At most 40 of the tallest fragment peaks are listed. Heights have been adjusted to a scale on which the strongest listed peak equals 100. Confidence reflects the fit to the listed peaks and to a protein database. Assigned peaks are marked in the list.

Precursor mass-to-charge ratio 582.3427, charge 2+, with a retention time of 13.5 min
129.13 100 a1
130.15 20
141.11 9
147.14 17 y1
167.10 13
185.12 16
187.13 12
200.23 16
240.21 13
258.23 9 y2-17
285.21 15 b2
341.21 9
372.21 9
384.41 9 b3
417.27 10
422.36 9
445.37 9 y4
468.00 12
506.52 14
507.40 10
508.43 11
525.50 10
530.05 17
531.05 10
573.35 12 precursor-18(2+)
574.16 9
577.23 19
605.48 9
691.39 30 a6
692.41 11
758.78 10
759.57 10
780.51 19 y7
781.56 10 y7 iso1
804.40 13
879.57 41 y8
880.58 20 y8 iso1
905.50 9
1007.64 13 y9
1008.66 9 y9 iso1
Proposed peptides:
1. (cam)-VKVYGDGLKK - probable
Mass error: -0.1 ppm; Matched intensity: 50%; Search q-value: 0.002; Organism: Exaiptasia diaphana; Residues the ladder does not order: Y4-D6, G7-K9

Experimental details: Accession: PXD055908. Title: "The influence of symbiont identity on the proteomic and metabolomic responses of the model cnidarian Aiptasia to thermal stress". Origin (species): Exaiptasia diaphana. Experimental condition: material: host tissue fraction (symbionts removed). Protease for the digest: trypsin. Instrument = Orbitrap Fusion Lumos; fragmentation = HCD. The fragment scans are low resolution (about ±0.5 m/z).